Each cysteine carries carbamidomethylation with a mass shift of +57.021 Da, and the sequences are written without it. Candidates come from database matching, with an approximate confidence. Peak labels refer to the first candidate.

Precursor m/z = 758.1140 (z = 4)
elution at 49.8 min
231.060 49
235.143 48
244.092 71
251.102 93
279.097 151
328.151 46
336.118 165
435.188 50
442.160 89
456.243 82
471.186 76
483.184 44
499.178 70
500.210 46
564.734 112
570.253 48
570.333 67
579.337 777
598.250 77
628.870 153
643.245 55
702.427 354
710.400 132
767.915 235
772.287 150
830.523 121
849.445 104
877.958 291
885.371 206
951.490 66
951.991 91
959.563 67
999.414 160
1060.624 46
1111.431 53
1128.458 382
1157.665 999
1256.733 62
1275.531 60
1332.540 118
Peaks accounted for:
| m/z | ion |
|---|---|
| 702.427 | y6 |
| 830.523 | y7 |
| 959.563 | y8 |
| 1157.665 | y10 |
| 579.337 | y10(2+) |
| 1256.733 | y11 |
| 628.870 | y11(2+) |
| 710.400 | y12(2+) |
| 767.915 | y13(2+) |
| 849.445 | y14(2+) |
| 877.958 | y15(2+) |
| 951.490 | y16(2+) |
| 231.060 | b2 |
| 643.245 | b5 |
| 772.287 | b6 |
| 885.371 | b7 |
| 999.414 | b8 |
| 500.210 | b8(2+) |
| 1128.458 | b9 |
| 564.734 | b9(2+) |
| 1275.531 | b10 |
| 1332.540 | b11 |
| 570.333 | y10-18(2+) |
| 1111.431 | b9-17 |
| 244.092 | int. NE |
| 251.102 | int. YD-28 |
| 279.097 | int. YD |
| 328.151 | int. PTE |
| 336.118 | int. GYD |
| 442.160 | int. YDY |
| 456.243 | int. PTEK |
| 483.184 | int. FGYD |
| 499.178 | int. GYDY |
| 951.991 | y16(2+) 13C |
First choice: DDFQHELNEFGYDYVPTEKPIVFAR
P(correct): 0.99
Modified residues: none | Chemical formula: C140H197N33O43 | Precursor error: +0.9 ppm | Share of listed intensity explained: 94% | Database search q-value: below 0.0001 | Organism: Nezara viridula | Measured neutral mass: 3028.427 Da

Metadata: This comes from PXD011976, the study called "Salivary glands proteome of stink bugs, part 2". Species sampled: Nezara viridula. Salivary glands from four mature females dissected, crushed and sonicated in extraction buffer; reduced, alkylated, cleaned up with a 2D Clean-Up Kit, digested in solution with trypsin; LC-MS/MS on Q Exactive Plus, positive ion mode. Sample conditions: material: salivary glands; sex and stage: mature female; extract: soluble protein extract, trypsin digest. Digestion enzyme: trypsin. Acquisition was done on Q Exactive Plus.